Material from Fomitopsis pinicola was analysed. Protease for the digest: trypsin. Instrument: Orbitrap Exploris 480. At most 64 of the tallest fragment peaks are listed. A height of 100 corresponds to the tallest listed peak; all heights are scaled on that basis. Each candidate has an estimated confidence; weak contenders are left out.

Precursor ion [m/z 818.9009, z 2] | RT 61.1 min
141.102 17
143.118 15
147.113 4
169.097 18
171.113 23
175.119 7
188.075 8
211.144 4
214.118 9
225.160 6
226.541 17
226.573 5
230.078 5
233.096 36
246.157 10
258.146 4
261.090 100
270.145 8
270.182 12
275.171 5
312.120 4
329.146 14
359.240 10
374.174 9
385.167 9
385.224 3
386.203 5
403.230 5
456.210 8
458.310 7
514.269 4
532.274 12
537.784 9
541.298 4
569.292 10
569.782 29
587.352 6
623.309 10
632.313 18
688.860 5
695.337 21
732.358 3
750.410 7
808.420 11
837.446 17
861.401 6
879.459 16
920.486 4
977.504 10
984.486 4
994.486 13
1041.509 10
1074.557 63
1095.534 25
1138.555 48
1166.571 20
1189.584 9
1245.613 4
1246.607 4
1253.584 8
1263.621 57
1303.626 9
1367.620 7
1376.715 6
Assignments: 175.119 -> y1 +R, 246.157 -> y2 +A, 359.240 -> y3 +L, 458.310 -> y4 +V, 587.352 -> y5 +E, 750.410 -> y6 +Y, 837.446 -> y7 +S, 984.486 -> y8 +M(+15.99), 1041.509 -> y9 +G, 1138.555 -> y10 +P, 569.782 -> y10^2, 1253.584 -> y11 +D, 1367.620 -> y12 +N, 171.113 -> b2 +GL, 270.182 -> b3 +V, 920.486 -> y8-CH4SO, 977.504 -> y9-CH4SO, 1074.557 -> y10-CH4SO, 537.784 -> y10-CH4SO^2, 1189.584 -> y11-CH4SO, 1303.626 -> y12-CH4SO, 143.118 -> a2, 329.146 -> int. VND
Putative IDs:
* GLVNDPGM(+15.99)SYEVLAR | 0.99
Monoisotopic mass: 1635.7927 Da
Matched intensity: 39%
Bonds covered: 13 of 14
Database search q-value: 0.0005
From protein: Uncharacterized protein (FOMPIDRAFT_124342, S8F960)
Location: 245-259
Stretches of unproven order: G1-L2
Probably co-isolated: MELPATDALYEQQK/2 at m/z 818.90, with 147.113 -> y1, 261.090 -> b2, 275.171 -> y2, 374.174 -> b3, 403.230 -> y3, 532.274 -> y4, 695.337 -> y5, 808.420 -> y6, 879.459 -> y7, 994.486 -> y8, 1095.534 -> y9, 1166.571 -> y10, 1263.621 -> y11, 1376.715 -> y12